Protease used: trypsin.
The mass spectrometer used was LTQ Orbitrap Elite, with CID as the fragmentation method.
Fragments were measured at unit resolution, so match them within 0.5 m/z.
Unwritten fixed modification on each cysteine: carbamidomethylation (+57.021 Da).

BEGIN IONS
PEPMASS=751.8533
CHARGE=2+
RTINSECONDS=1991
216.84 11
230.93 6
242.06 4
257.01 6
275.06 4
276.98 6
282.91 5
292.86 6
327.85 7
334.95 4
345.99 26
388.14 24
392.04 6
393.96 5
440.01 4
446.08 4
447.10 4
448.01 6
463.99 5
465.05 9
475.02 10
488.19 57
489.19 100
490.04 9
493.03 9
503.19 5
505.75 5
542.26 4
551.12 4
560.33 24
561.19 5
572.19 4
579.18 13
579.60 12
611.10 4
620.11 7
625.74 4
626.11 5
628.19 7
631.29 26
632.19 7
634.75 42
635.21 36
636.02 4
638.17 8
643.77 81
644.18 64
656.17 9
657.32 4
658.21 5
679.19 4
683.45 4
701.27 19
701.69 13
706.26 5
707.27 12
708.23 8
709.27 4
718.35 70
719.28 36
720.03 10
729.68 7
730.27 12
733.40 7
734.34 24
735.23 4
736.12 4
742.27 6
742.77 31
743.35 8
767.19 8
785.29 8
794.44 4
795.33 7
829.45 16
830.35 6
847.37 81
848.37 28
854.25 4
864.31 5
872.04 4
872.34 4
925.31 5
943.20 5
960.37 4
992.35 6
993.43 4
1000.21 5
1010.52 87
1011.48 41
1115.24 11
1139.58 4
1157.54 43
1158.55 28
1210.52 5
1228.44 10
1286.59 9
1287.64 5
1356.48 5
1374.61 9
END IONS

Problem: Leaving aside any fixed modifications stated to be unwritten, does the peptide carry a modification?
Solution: No, none.

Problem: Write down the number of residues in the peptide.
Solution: 13 residues.

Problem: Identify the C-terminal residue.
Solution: The residue is lysine (K).

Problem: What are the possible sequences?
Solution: TDEFYESAGDLKK - very strong

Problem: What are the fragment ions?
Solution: y9 (1010.52), y11++ (643.77), y8 (847.37), y7 (718.35), y10 (1157.54), y11-H2O++ (634.75), y9 M+1 (1011.48), y7 M+1 (719.28), p-H2O++ (742.77), y10 M+1 (1158.55), y8 M+1 (848.37), y6 (631.29), b3 (345.99), y5 (560.33), y3 (388.14), y7-NH3 or y12++ (701.27), y8-H2O (829.45), y10++ (579.18), b10 (1115.24), b4-H2O (475.02), b11 (1228.44), b5 (656.17), b4 (493.03), a4 (465.05), y11 (1286.59), b6 (785.29), b6-H2O (767.19), b5-H2O (638.17), a5 (628.19), y6 M+1 (632.19), y9-H2O (992.35), y9++ (505.75), y4 (503.19), y5 M+1 (561.19), b11-H2O (1210.52), b8-H2O (925.31), b12 (1356.48), y11 M+1 (1287.64), y10-H2O (1139.58), b5 M+1 (657.32), y5-H2O (542.26), y2 (275.06), b7 (872.34), b7-H2O (854.25)

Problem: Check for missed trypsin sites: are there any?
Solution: Yes, 1: after K12.

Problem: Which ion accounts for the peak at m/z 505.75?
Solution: m/z 505.75 corresponds to y9++, i.e. the last 9 residues (YESAGDLKK), charge 2+.

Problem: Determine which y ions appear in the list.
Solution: y2, y3, y4, y5, y6, y7, y8, y9, y10 and y11.